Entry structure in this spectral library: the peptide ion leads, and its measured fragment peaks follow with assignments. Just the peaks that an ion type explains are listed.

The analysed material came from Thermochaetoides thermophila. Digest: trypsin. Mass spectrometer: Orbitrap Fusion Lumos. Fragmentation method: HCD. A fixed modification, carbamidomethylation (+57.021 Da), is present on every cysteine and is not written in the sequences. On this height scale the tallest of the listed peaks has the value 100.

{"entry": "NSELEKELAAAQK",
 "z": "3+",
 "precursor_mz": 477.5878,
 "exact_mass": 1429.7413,
 "peakList": [[185.056, 9, "b2-NH3"], [189.087, 6, "internal-SE-CO"], [199.071, 5, "internal-SE-H2O"], [200.103, 10, "internal-AQ"], [202.082, 29, "b2"], [209.127, 5, "y4 2+"], [214.119, 5, "internal-AAA"], [215.139, 18, "internal-EL-CO"], [217.082, 14, "internal-SE"], [243.134, 12, "internal-EL"], [244.645, 6, "y5 2+"], [257.161, 14, "y2-H2O"], [258.145, 33, "y2-NH3"], [271.140, 5, "internal-AAQ"], [275.171, 21, "y2"], [313.114, 7, "b3-H2O"], [314.098, 8, "b3-NH3"], [329.182, 5, "y3-NH3"], [331.125, 15, "b3"], [342.177, 6, "internal-AAAQ"], [346.209, 43, "y3"], [371.229, 5, "internal-LEK"], [417.246, 83, "y4"], [429.756, 23, "y8 2+"], [442.267, 6, "internal-KELA"], [444.209, 5, "b4"], [471.584, 5, "prec-H2O 3+"], [471.916, 6, "prec-NH3 3+"], [485.272, 18, "y9-H2O 2+"], [488.283, 100, "y5"], [494.277, 15, "y9 2+"], [500.271, 7, "internal-ELEK"], [550.820, 44, "y10 2+"], [601.367, 43, "y6"], [606.335, 21, "y11-H2O 2+"], [615.341, 28, "y11 2+"], [658.857, 37, "y12 2+"], [712.399, 9, "y7-H2O"], [713.389, 6, "y7-NH3"], [730.410, 43, "y7"], [812.378, 7, "b7-H2O"], [813.364, 11, "b7-NH3"], [830.389, 17, "b7"], [858.504, 24, "y8"], [987.546, 12, "y9"]]}
Confidence: 0.99

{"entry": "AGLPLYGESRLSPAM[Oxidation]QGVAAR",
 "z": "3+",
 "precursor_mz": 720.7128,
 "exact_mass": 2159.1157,
 "peakList": [[183.149, 42, "internal-LP-CO"], [201.123, 4, "internal-LS"], [211.144, 26, "internal-LP"], [242.149, 8, "b3"], [374.207, 3, "internal-PLY"], [458.738, 6, "y9 2+"], [473.283, 5, "y5"], [502.259, 4, "y10 2+"], [601.337, 6, "y6"], [640.331, 37, "y18 3+"], [648.362, 4, "y13-CH4SO 2+"], [680.363, 6, "y13 2+"], [741.393, 30, "y15-CH4SO 2+"], [748.381, 5, "y7"], [773.393, 48, "y15 2+"], [822.925, 44, "y16-CH4SO 2+"], [854.925, 100, "y16 2+"], [879.468, 17, "y17-CH4SO 2+"], [911.467, 33, "y17 2+"], [916.465, 6, "y9"], [927.993, 39, "y18-CH4SO 2+"], [950.991, 5, "y18-H2O 2+"], [959.993, 41, "y18 2+"]]}
Confidence: 0.99